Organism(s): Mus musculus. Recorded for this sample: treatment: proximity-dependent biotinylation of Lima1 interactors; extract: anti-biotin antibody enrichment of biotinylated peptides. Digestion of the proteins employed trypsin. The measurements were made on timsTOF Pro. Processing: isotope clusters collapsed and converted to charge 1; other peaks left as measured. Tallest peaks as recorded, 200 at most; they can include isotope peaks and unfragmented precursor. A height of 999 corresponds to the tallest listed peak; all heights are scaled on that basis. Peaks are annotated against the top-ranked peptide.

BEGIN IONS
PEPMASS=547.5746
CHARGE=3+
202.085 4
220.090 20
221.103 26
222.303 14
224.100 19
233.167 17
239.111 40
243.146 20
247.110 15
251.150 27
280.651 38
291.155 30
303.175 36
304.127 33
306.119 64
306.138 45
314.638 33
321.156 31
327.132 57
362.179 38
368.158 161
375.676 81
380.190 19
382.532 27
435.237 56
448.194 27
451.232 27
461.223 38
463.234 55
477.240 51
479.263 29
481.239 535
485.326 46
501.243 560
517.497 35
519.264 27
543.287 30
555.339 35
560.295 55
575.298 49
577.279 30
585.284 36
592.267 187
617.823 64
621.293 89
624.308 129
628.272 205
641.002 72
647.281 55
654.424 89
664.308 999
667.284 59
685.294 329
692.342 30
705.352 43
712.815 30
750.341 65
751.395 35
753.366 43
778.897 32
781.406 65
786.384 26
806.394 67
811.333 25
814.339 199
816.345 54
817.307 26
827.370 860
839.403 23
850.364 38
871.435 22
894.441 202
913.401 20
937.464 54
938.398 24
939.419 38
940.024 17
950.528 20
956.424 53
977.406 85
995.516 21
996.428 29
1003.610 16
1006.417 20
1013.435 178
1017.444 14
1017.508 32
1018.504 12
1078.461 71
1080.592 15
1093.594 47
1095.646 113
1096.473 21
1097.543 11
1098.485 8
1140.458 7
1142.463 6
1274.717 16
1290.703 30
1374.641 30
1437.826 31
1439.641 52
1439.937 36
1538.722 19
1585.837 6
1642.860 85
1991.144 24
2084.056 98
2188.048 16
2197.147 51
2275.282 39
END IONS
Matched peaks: 501.243 y3 +YYR, 664.308 y4 +Y, 827.370 y5 +Y, 956.424 y6 +E, 1013.435 y7 +G, 239.111 b2 +HT, 368.158 b3 +E, 481.239 b4 +L, 628.272 b5 +M[Oxidation], 314.638 b5(2+), 685.294 b6 +G, 814.339 b7 +E, 977.406 b8 +Y, 1140.458 b9 +Y, 321.156 y2-NH3, 647.281 y4-NH3, 938.398 y6-H2O, 1096.473 y8-CH4SO, 1142.463 y8-H2O, 1439.641 y11-CH4SO, 221.103 b2-H2O, 463.234 b4-H2O, 621.293 b6-CH4SO, 667.284 b6-H2O, 750.341 b7-CH4SO, 913.401 b8-CH4SO, 327.132 YY internal
Ranked matches:
  HTELM[Oxidation]GEYYYYR (99%)
PTMs: oxidation on M5
Calculated monoisotopic mass: 1639.6977 Da
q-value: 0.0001
Organism: Mus musculus
Measured neutral mass: 1639.702 Da
Cleavage: one end was not made by the enzyme